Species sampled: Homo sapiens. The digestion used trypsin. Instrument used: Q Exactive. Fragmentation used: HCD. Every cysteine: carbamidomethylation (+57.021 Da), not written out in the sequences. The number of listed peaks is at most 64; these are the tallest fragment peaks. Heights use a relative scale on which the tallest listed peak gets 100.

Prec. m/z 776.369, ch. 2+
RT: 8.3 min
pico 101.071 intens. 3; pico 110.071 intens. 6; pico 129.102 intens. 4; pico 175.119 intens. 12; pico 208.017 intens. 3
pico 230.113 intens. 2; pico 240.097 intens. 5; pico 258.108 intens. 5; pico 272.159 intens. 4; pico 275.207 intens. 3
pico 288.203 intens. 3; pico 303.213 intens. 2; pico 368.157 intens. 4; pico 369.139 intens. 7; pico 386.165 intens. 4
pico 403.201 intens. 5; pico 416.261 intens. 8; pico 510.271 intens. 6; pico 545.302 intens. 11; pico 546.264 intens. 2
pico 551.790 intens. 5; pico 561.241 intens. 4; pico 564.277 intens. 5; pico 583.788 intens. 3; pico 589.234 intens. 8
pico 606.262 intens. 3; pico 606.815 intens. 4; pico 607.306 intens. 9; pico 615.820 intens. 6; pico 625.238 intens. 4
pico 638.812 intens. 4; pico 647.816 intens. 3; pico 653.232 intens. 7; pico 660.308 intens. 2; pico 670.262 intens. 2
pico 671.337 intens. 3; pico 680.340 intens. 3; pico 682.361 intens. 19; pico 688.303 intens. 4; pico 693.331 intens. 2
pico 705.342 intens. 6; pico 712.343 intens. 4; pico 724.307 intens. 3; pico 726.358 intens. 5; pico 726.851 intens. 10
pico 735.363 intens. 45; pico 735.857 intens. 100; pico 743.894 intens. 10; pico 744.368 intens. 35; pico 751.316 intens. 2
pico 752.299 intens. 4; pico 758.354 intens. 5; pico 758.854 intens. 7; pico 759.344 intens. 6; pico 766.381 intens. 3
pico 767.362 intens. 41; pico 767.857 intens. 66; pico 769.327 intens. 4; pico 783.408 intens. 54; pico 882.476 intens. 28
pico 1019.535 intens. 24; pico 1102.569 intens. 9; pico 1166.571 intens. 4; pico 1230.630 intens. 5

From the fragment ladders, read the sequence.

Converting the precursor at m/z 776.369 (2+) to neutral mass gives 1550.723 Da.

y series | from C-terminus | start H2O + H+ (19.018):
y1 175.119: +156.101 = R
y2 288.203: +113.084 = L/I
y3 416.261: +128.058 = Q
y4 545.302: +129.041 = E
y5 682.361: +137.059 = H
y6 783.408: +101.047 = T
y7 882.476: +99.068 = V
y8 1019.535: +137.059 = H
y9 1166.571: +147.036 = M(+15.99)
Subtract the last y ion from the whole peptide (MH+): 385.16 = unidentified residues

b fragments, read from the N-terminus, starting with one proton (1.007):
b2 258.108: +257.101 = a gap that could be A + W, or C(+57.02) + P, or E + Q
b3 386.165: +128.057 = Q
b5 670.262: +284.097 = a gap that could be H + M(+15.99)
b6 769.327: +99.065 = V

These steps get as far as <257.101>QM(+15.99)HVTHEQLR, leaving the gaps open. L is written for L/I.

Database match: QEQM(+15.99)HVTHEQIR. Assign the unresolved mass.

QE weighs 257.101, for the gap of 257.101.
Its calculated mass is 1550.726 Da, and the precursor gives 1550.723.

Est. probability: 99%
Peak annotations: y1+ 175.119, y2+ 288.203, y3+ 416.261, y4+ 545.302, y5+ 682.361, y6+ 783.408, y7+ 882.476, y8+ 1019.535, y8++ 510.271, y9+ 1166.571, y9++ 583.788, y10++ 647.816, y11++ 712.343, b2+ 258.108, b3+ 386.165, b5+ 670.262, b6+ 769.327, y6-NH3+ 766.381, y9-CH4SO+ 1102.569, y9-CH4SO++ 551.790, y10-CH4SO+ 1230.630, y10-CH4SO++ 615.820, y10-H2O++ 638.812, y11-CH4SO++ 680.340, b2-H2O+ 240.097, b3-H2O+ 368.157, b3-NH3+ 369.139, b5-CH4SO+ 606.262, b5-NH3+ 653.232, b6-H2O+ 751.316, b6-NH3+ 752.299, a1+ 101.071, a2+ 230.113, p-CH4SO++ 744.368, p-H2O++ 767.362, p-NH3++ 767.857, imm(H) 110.071